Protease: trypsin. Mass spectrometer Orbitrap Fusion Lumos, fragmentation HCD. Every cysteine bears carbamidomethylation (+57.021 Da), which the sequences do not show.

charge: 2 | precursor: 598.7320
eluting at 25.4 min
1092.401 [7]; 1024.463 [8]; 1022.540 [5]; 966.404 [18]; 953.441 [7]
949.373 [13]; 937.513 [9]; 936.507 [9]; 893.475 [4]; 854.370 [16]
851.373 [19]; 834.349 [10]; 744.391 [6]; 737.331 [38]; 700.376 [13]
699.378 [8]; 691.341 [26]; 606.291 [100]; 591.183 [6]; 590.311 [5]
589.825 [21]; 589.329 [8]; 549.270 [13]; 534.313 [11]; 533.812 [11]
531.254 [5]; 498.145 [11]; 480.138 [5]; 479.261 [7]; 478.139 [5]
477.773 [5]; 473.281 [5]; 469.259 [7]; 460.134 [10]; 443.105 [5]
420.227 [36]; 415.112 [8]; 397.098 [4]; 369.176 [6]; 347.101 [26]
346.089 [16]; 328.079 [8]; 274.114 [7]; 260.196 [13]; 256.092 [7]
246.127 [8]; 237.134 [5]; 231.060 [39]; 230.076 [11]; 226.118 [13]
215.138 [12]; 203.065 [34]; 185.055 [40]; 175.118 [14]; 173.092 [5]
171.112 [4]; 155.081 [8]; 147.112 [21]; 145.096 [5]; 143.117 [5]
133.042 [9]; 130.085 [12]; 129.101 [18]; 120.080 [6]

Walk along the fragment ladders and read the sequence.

At charge 2+, a precursor m/z of 598.7320 gives a neutral mass of 1195.449 Da.

Reading the y ions from the C-terminus, with water plus a proton (19.018) as the start:
y1 147.112: +128.094 = K
y2 260.196: +113.084 = L/I
y3 420.227: +160.031 = C(+57.02)
y4 549.270: +129.043 = E
y5 606.291: +57.021 = G
y6 737.331: +131.040 = M
y7 851.373: +114.042 = N
y8 966.404: +115.031 = D
From the final y ion to the whole peptide (MH+): 230.05 = a gap consistent with D + D

b ladder, starting at 1.007 for a proton, read from the N-terminus:
b2 231.060: +230.053 = a gap consistent with D + D
b3 346.089: +115.029 = D
b4 460.134: +114.045 = N

Partial sequence: [230.053 Da]DNMGECLK. L stands for leucine or isoleucine, which have the same mass.

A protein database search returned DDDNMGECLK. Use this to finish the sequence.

Gap 230.053 -> DD (230.054)
Total: 1195.449 Da calculated, 1195.449 Da from the precursor.

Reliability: near certain, 99%
Fragment annotation: 606.291 = y5, 231.060 = b2, 737.331 = y6, 420.227 = y3, 203.065 = a2, 347.101 = int. GEC, 147.112 = y1, 851.373 = y7, 966.404 = y8, 129.101 = y1-H2O, 346.089 = b3, 260.196 = y2, 549.270 = y4, 949.373 = y8-NH3, 130.085 = y1-NH3, 230.076 = int. DN, 460.134 = b4, 834.349 = y7-NH3, 133.042 = C(cam) immonium, 328.079 = b3-H2O, 369.176 = y6^2, 531.254 = y4-H2O, 478.139 = int. MGEC, 443.105 = b4-NH3